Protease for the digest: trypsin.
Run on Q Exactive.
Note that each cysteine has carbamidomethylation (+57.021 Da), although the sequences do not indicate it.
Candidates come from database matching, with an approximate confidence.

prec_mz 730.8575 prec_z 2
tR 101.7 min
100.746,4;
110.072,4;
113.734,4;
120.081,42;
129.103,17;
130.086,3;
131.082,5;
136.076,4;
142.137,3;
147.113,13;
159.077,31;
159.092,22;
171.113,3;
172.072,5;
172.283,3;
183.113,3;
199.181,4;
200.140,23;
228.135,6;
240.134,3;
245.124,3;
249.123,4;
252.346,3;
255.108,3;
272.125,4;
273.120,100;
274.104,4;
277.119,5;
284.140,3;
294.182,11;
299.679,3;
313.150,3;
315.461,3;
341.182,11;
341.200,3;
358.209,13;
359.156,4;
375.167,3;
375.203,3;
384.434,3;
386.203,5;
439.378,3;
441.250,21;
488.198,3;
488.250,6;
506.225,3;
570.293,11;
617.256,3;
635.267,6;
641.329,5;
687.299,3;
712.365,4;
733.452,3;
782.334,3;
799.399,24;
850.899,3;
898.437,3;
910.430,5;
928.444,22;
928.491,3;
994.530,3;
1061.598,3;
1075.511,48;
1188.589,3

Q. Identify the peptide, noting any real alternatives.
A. TGNIFESAAEFFK
Estimated probability: 0.99

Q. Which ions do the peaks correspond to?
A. 147.113 y1, 294.182 y2, 441.250 y3, 570.293 y4, 641.329 y5, 712.365 y6, 799.399 y7, 928.444 y8, 1075.511 y9, 1188.589 y10, 159.077 b2, 273.120 b3, 386.203 b4, 129.103 y1-H2O, 130.086 y1-NH3, 910.430 y8-H2O, 255.108 b3-H2O, 131.082 a2, 245.124 a3, 358.209 a4, 172.072 internal GN, 200.140 internal NI-CO, 228.135 internal NI, 249.123 internal FE-CO, 272.125 internal AAE, 277.119 internal FE, 359.156 internal ESAA, 375.203 internal NIF, 120.081 immonium F

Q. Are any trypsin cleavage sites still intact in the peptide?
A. Zero.

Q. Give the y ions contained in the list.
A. y1, y2, y3, y4, y5, y6, y7, y8, y9 and y10.